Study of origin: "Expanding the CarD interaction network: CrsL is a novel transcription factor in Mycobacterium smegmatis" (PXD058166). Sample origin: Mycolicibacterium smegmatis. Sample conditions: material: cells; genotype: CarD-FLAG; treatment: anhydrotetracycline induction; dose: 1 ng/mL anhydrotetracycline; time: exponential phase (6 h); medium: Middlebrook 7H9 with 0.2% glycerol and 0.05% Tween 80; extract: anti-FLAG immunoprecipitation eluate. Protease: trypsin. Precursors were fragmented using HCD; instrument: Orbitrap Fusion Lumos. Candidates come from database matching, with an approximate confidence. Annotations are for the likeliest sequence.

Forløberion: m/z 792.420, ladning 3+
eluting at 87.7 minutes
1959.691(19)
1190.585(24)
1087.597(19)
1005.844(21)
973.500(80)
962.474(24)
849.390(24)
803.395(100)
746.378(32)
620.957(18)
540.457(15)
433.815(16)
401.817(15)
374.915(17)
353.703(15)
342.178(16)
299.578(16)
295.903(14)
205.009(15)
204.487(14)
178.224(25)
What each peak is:
y6: 746.38
y7: 803.40
y9: 973.50
b8: 849.39
b9: 962.47
b11: 1190.59
Possible identities:
* LSDAADYLLVEVLGLGEQTNVR (prob. 90%)
PTMs: none
Molecular formula: C104H171N27O36
Intensity explained: 53%
Backbone bonds with an ion: 6 of 21
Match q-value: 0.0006
Species: Mycolicibacterium smegmatis
Order taken from the database: L1-L8, V10-E11, V12-L13, G14-L15, E17-R22